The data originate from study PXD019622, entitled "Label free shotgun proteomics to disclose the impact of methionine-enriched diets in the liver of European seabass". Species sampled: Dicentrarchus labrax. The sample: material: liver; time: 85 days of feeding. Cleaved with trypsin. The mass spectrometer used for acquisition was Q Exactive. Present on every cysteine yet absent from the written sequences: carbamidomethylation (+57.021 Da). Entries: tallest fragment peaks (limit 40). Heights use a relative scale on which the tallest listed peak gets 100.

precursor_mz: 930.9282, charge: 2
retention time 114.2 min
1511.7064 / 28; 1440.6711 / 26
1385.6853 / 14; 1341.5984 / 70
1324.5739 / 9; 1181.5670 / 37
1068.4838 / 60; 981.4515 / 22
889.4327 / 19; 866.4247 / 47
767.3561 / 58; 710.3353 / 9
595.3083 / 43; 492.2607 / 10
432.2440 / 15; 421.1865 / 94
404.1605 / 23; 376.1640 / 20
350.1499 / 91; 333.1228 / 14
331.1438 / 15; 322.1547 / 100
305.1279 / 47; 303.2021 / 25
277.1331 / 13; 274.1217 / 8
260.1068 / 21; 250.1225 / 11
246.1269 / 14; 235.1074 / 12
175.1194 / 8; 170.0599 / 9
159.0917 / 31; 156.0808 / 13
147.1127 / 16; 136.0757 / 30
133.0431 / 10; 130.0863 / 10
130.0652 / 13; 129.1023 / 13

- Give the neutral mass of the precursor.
  It is 1859.842 Da, since (m/z − 1.00728) × 2 gives that value.

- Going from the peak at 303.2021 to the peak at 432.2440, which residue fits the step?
  Gap of 129.0419 observed, consistent with residue mass 129.0426 for glutamate (E).

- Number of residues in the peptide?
  The peptide is 16 residues long.

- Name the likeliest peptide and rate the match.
  WYAVCLSDVGDYEGVK (prob. 99%)

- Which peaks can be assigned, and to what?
  - y1, 147.11
- y3, 303.20
- y4, 432.24
- y5, 595.31
- y6, 710.34
- y7, 767.36
- y8, 866.42
- y9, 981.45
- y10, 1068.48
- y11, 1181.57
- y12, 1341.60
- y13, 1440.67
- y14, 1511.71
- b2, 350.15
- b3, 421.19
- y1-H2O, 129.10
- y1-NH3, 130.09
- y12-NH3, 1324.57
- a2, 322.15
- internal-YA, 235.11
- internal-CL-CO, 246.13
- internal-VC, 260.11
- internal-CL, 274.12
- internal-AVC, 331.14
- Imm-C(cam), 133.04
- Imm-Y, 136.08
- Imm-W, 159.09